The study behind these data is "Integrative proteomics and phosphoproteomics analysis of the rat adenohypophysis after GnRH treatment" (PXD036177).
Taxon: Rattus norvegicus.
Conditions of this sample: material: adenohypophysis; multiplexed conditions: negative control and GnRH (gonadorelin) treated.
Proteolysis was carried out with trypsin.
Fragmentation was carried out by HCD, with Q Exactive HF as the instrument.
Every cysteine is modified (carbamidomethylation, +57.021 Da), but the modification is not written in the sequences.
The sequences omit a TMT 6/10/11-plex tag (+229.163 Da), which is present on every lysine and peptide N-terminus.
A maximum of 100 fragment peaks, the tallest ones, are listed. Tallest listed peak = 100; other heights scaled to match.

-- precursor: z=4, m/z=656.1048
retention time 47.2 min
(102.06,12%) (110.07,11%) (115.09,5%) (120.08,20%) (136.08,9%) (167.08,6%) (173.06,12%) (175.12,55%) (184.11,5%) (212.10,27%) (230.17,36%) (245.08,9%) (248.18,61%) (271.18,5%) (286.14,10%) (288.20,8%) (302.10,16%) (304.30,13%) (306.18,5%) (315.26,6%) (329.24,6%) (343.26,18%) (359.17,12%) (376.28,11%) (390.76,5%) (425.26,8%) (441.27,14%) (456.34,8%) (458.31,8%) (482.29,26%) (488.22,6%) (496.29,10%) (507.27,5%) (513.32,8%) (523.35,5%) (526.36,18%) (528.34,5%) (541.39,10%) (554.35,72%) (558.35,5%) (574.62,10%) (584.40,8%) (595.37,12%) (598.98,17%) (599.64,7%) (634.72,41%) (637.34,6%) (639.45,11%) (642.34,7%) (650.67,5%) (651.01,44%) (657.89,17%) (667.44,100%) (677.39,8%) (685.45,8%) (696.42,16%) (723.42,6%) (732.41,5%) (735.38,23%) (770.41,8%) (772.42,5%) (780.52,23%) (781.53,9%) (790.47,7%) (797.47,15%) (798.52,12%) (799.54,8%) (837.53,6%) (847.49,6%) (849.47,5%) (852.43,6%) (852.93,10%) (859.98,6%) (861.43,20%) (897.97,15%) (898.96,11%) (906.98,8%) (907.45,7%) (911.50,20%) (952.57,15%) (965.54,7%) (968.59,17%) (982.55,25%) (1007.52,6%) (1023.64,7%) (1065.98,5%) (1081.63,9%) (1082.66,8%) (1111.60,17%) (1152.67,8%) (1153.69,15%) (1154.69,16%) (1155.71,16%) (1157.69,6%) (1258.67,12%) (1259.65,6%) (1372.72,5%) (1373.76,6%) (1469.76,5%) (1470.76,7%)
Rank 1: PGGLLLGDEAPNFEANTTIGHIR [99%]
Modifications: only the fixed ones | Mass error: +3.4 ppm | Cleavages seen: 19 of 22 | Species: Rattus norvegicus | Neutral mass: 2620.390 Da | Residues whose order the peaks leave open: P1-G3, E9-A10
Explained peaks: 175.12 y(1), 288.20 y(2), 425.26 y(3), 482.29 y(4), 595.37 y(5), 696.42 y(6), 797.47 y(7), 911.50 y(8), 982.55 y(9), 1111.60 y(10), 1258.67 y(11), 1372.72 y(12), 1469.76 y(13), 735.38 y(13) 2+, 441.27 b(3), 554.35 b(4), 667.44 b(5), 780.52 b(6), 837.53 b(7), 952.57 b(8), 271.18 y(2)-NH3, 526.36 a(4), 286.14 int(LGD), 302.10 int(GDE), 102.06 E immonium, 110.07 H immonium, 120.08 F immonium, 230.17 cleaved tag, 1470.76 y(13) M+1